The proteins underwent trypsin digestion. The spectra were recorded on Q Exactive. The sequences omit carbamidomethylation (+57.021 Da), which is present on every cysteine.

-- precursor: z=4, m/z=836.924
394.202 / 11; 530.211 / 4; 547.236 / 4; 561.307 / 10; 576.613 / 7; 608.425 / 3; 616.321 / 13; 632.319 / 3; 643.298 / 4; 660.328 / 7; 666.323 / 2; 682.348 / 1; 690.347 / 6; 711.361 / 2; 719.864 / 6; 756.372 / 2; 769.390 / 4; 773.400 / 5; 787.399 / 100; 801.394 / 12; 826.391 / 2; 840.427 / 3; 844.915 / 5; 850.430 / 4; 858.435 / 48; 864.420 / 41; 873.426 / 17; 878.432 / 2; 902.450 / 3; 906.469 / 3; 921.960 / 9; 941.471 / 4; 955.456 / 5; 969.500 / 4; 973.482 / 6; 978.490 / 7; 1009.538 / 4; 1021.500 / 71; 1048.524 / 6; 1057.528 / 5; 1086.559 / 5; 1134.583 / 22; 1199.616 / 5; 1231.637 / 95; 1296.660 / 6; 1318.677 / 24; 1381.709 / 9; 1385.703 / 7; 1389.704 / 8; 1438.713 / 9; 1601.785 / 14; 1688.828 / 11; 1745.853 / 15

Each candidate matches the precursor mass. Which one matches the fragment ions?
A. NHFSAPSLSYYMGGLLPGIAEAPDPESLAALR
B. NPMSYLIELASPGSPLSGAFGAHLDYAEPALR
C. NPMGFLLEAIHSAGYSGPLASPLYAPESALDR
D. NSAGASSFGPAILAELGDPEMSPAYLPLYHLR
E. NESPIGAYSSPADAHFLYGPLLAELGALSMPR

Choice C, NPMGFLLEAIHSAGYSGPLASPLYAPESALDR.

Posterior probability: 0.99
What each peak is: [(394.202, "y7++"), (530.211, "b5-NH3"), (547.236, "b5"), (561.307, "y5"), (616.321, "y11++"), (643.298, "b6-NH3"), (660.328, "b6"), (682.348, "b13-H2O++"), (690.347, "y6"), (711.361, "b14-NH3++"), (719.864, "b14++"), (756.372, "b7-NH3"), (769.390, "y7-H2O"), (773.400, "b7"), (787.399, "y7"), (801.394, "b15++"), (840.427, "y8-H2O"), (844.915, "b16++"), (858.435, "y8"), (864.420, "b17-H2O++"), (873.426, "b17++"), (902.450, "b8"), (921.960, "b18++"), (969.500, "b19-H2O++"), (973.482, "b9"), (978.490, "b19++"), (1021.500, "y9"), (1048.524, "b21-H2O++"), (1057.528, "b21++"), (1086.559, "b10"), (1134.583, "y10"), (1231.637, "y11"), (1318.677, "y12"), (1381.709, "b13"), (1389.704, "y13"), (1438.713, "b14"), (1601.785, "b15"), (1688.828, "b16"), (1745.853, "b17")]